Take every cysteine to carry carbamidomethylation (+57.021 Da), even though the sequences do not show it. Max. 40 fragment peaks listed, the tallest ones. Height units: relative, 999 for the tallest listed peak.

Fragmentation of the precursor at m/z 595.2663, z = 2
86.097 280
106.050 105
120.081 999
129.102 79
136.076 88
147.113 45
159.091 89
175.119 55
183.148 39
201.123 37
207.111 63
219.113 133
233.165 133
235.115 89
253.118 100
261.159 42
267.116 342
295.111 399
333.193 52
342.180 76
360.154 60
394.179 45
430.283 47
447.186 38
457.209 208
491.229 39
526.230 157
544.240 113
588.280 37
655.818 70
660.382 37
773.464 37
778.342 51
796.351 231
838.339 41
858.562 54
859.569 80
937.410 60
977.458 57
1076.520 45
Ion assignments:
106.050: y1 +S
253.118: y2 +F
796.351: y7
295.111: b2 +YM
394.179: b3 +V
491.229: b4 +P
588.280: b5 +P
937.410: b8 +FDS
778.342: y7-H2O
267.116: a2
342.180: int. PPF
360.154: int. PFD
447.186: int. PFDS
457.209: int. PPFD
544.240: int. PPFDS
120.081: immonium F
136.076: immonium Y
Likeliest peptide: YMVPPFDSFS
Estimated confidence: 99%
Not ruled out: nothing close
Elemental formula: C57H76N10O16S
Backbone bonds with an ion: 6 of 9
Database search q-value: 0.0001
Protein match: Carboxylic ester hydrolase (PSYICH_LOCUS13449, A0A9P0GKW7)
Stretches of unproven order: Y1-M2, F6-S8

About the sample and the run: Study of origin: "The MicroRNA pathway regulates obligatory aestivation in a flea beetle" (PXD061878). Sample organism: Psylliodes chrysocephalus. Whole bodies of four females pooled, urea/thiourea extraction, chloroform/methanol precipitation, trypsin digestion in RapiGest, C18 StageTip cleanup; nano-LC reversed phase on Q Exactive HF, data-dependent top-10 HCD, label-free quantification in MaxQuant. Experimental condition: material: whole body, adult females (pool of 4). The proteins underwent trypsin digestion. Peptides were fragmented with HCD.